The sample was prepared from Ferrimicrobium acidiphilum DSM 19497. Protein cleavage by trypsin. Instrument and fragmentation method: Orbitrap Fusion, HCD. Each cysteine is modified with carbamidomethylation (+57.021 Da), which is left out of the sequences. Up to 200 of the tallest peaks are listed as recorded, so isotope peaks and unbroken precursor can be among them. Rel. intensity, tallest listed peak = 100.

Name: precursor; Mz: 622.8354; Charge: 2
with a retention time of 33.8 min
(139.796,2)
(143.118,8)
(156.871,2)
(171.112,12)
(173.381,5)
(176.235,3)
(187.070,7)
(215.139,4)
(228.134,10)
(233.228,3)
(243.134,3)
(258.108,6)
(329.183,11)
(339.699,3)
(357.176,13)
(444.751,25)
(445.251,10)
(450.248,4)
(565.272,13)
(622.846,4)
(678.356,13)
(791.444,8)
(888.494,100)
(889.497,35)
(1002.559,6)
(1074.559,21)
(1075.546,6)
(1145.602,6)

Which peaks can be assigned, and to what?
y8	888.494
y8 isotope	889.497
y8(2+)	444.751
y10	1074.559
y5	565.272
y6	678.356
b4	357.176
b2	171.112
a4	329.183
b3	228.134
y8(2+) isotope	445.251
a2	143.118
y7	791.444
int. GE	187.070
y11	1145.602
int. AGE	258.108
y4	450.248

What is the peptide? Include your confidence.
VAGEPLIDFAGR [0.99]

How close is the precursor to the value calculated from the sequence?
Calculated m/z: 622.8353; error: +0.1 ppm.